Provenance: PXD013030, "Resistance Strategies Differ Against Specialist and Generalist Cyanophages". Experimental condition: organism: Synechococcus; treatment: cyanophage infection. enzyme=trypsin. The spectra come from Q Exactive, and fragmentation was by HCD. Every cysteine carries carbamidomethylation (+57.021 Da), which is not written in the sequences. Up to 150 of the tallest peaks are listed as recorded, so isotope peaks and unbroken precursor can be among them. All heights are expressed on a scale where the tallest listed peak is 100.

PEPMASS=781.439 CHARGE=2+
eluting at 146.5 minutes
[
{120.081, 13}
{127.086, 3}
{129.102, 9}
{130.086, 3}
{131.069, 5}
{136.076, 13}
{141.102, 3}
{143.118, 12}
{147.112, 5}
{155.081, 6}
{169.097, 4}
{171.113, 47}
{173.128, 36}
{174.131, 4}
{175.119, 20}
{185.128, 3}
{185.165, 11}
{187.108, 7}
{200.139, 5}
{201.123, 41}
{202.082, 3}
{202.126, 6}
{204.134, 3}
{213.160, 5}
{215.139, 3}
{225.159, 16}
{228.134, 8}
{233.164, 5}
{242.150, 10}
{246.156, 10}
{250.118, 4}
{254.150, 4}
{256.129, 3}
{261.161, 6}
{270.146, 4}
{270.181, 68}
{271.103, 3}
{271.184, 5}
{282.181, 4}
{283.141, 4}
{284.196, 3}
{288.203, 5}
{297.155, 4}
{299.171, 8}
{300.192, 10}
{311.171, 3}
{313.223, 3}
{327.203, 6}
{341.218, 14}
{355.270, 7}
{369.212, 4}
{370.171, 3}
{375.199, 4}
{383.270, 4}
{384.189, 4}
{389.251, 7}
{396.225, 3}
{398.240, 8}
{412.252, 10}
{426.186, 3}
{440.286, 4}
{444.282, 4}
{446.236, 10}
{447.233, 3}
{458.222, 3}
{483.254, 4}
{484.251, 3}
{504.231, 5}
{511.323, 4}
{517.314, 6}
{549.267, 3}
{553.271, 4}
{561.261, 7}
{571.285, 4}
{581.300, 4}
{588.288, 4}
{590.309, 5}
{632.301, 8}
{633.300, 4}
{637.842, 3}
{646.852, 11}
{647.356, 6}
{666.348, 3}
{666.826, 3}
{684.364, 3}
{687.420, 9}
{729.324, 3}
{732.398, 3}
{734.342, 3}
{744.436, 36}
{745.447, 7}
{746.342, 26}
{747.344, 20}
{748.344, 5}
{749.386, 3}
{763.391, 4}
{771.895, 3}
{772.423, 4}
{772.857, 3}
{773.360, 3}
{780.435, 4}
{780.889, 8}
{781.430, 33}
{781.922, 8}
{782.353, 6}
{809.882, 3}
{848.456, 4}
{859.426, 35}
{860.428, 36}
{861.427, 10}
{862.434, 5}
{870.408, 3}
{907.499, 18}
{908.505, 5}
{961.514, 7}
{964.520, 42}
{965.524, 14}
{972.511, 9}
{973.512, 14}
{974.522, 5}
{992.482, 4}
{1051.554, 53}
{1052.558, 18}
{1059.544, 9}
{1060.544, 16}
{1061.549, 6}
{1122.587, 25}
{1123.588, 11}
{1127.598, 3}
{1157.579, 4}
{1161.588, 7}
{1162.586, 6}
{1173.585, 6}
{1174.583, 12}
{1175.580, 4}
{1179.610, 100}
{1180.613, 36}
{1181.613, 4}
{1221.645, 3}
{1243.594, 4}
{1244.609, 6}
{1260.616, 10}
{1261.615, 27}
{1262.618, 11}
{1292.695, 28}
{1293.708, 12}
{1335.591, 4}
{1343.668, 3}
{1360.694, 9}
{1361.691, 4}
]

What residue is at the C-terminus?
That is arginine (R).

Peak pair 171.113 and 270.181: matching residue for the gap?
The match is valine (V): gap 99.068, residue mass 99.068.

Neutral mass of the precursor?
The m/z less the proton mass (1.00728), all multiplied by 2, is 1560.863 Da.

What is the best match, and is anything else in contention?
{"VAVIGASGYGGLQTIR": "almost certain, 99%"}

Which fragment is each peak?
ion	m/z
imm Y	136.076
a2	143.118
b2	171.113
y1	175.119
int(VI-CO)	185.165
int(VI)	213.160
int(TI)	215.139
int(GGL)	228.134
int(LQ)	242.150
b3	270.181
b3 isotope	271.184
int(AVI)	284.196
y2	288.203
int(GLQ)	299.171
int(AVIG)	341.218
y3	389.251
b5	440.286
b6	511.323
y4	517.314
y12-H2O++	581.300
y12++	590.309
y13-H2O++	637.842
y13++	646.852
y13++ isotope	647.356
y6	687.420
y7	744.436
y8	907.499
y8 isotope	908.505
y9	964.520
y9 isotope	965.524
y10	1051.554
y10 isotope	1052.558
y11	1122.587
y11 isotope	1123.588
y12	1179.610
y12 isotope	1180.613
y12 2nd isotope	1181.613
y13	1292.695
y13 isotope	1293.708
Likely also present: SIVSNSIINADAEAR (2+, m/z 780.40): b2 201.123, y2 246.156, b3 300.192, y3 375.199, y4 446.236, y5 561.261, y6 632.301, y7 746.342, y8 859.426, y9 972.511, y10 1059.544, y11 1173.585, y12 1260.616